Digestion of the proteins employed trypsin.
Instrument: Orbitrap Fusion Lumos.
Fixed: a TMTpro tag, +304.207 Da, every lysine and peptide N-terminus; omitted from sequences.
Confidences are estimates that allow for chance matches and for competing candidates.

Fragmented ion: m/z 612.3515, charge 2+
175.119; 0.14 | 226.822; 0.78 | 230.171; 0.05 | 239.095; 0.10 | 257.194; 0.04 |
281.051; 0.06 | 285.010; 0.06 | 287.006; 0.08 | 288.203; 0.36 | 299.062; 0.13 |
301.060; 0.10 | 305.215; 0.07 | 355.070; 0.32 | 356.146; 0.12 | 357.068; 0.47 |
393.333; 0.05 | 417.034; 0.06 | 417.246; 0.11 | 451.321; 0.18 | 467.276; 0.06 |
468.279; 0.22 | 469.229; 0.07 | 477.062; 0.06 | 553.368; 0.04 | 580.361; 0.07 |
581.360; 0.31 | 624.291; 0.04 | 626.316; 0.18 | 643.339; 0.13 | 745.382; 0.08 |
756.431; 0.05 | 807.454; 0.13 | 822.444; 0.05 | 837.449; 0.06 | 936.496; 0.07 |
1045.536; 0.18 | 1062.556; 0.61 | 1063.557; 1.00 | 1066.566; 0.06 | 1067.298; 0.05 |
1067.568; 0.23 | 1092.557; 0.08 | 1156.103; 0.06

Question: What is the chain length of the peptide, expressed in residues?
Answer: Length: 7 residues.

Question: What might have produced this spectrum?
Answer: YIPEELR
Chance of being right: 98%

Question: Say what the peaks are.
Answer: {"175.119": "y1 +R", "288.203": "y2 +L", "417.246": "y3 +E", "643.339": "y5 +PE", "756.431": "y6 +I", "468.279": "b1 +Y", "581.360": "b2 +I", "807.454": "b4 +PE", "936.496": "b5 +E", "626.316": "y5-NH3", "553.368": "a2", "356.146": "int PEE", "469.229": "int IPEE", "305.215": "tag ion"}

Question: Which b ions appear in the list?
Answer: b1, b2, b4 and b5.